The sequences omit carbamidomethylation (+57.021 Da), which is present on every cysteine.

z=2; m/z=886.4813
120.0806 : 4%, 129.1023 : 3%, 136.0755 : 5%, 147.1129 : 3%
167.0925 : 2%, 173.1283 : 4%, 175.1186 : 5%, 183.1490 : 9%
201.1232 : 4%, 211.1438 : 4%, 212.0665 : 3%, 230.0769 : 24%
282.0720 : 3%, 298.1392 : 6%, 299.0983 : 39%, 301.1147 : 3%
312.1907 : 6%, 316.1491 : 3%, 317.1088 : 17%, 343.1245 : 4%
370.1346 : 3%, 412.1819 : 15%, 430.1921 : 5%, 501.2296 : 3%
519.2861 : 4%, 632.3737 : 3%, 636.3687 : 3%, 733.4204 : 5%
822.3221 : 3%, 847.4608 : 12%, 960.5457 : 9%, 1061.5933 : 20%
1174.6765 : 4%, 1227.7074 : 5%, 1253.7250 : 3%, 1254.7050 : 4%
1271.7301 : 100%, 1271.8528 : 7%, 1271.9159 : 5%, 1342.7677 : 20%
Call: NDSLAPITLNTITAATR (firm)
Modified residues: none
From protein: Electron transfer flavoprotein subunit alpha, mitochondrial (ETFA, P13804)
Protein positions: 30-46
Protein's organism: Homo sapiens
Measured neutral mass: 1770.948 Da
Peak identities: 173.1283 internal-SL-CO, 175.1186 y1, 183.1490 internal-PI-CO, 201.1232 internal-SL, 211.1438 internal-PI, 212.0665 b2-H2O, 230.0769 b2, 298.1392 internal-DSL-H2O, 299.0983 b3-H2O, 312.1907 internal-PIT, 316.1491 internal-DSL, 317.1088 b3, 412.1819 b4-H2O, 430.1921 b4, 501.2296 b5, 519.2861 y5, 632.3737 y6, 636.3687 y12²⁺, 733.4204 y7, 847.4608 y8, 960.5457 y9, 1061.5933 y10, 1174.6765 y11, 1253.7250 y12-H2O, 1254.7050 y12-NH3, 1271.7301 y12, 1342.7677 y13

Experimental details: Sample source (organism): Homo sapiens. Experimental condition: clinical group: histologically normal; time: adult; material: B cells; extract: SDS-PAGE gel protein fractionation; method: gel fractionation, LTQ Orbitrap Elite; fraction: 18. Peptide fragmentation: HCD.